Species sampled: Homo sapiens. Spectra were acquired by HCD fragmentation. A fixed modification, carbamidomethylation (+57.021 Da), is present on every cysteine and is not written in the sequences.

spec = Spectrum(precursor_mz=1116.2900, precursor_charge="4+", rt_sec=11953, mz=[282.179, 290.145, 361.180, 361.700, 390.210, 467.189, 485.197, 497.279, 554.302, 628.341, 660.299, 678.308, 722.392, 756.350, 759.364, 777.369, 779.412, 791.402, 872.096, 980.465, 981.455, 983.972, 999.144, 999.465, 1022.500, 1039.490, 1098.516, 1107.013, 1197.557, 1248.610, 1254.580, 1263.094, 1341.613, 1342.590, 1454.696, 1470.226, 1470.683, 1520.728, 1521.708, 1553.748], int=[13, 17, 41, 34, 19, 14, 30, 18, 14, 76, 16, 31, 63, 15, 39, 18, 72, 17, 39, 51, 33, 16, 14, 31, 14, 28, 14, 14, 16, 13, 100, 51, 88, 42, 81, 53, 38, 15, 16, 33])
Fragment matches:
* 290.15 = y2
* 361.18 = y3
* 628.34 = y6
* 791.40 = y7
* 1039.49 = y9
* 1197.56 = y11
* 1254.58 = y12
* 1341.61 = y13
* 1454.70 = y14
* 1553.75 = y15
* 999.47 = y19-H2O++
Shortlist:
#1 IHETTYNSIMKCDIDIRKDLYANNVLSGGTTM(ox)YPGIADR (prob. 0.90)
Precursor error: -2.1 ppm
Cleavages seen: 10 of 38
Stretches of unproven order: I1-N24, G29-T30, T31-M32, P34-I36, D38-R39